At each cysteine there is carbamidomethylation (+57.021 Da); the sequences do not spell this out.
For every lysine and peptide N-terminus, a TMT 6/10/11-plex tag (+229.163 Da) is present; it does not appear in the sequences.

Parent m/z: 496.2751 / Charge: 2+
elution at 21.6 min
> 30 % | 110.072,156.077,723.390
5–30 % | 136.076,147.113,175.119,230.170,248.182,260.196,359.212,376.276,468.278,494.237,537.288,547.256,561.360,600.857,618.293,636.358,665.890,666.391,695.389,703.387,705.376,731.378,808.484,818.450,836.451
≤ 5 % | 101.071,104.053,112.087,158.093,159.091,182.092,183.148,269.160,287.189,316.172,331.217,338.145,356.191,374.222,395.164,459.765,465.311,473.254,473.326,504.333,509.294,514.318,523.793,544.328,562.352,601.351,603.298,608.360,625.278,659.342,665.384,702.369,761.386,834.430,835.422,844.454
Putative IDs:
- GSYVSIH 0.90
- GSYVSLH 0.05
Modifications: only the fixed ones | Chemical formula: C42[13C]4H71N10[15N]O13 | Theoretical neutral mass: 990.5337 Da | Mass error: +1.9 ppm | Share of listed intensity explained: 52% | Backbone bonds with an ion: 6 of 6 | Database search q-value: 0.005 | Measured neutral mass: 990.536 Da | Order not shown by the fragments: none
Labelled peaks, taking the likeliest candidate: 110.072 = immonium H, 136.076 = immonium Y, 156.077 = y1, 230.170 = tag ion, 269.160 = y2, 287.189 = b1, 356.191 = y3, 374.222 = b2, 509.294 = a3, 537.288 = b3, 608.360 = a4, 636.358 = b4, 695.389 = a5, 705.376 = b5-H2O, 723.390 = b5, 818.450 = b6-H2O

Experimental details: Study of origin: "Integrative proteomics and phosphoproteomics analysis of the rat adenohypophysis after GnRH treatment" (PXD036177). The sample analysed here came from Rattus norvegicus. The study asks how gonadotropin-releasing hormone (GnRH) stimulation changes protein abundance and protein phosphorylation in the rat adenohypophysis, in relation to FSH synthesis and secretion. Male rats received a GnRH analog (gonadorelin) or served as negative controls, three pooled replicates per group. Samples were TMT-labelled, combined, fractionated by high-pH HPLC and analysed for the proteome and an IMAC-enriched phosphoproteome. The digestion used trypsin. Tandem mass spectra were obtained on Q Exactive HF by means of HCD fragmentation.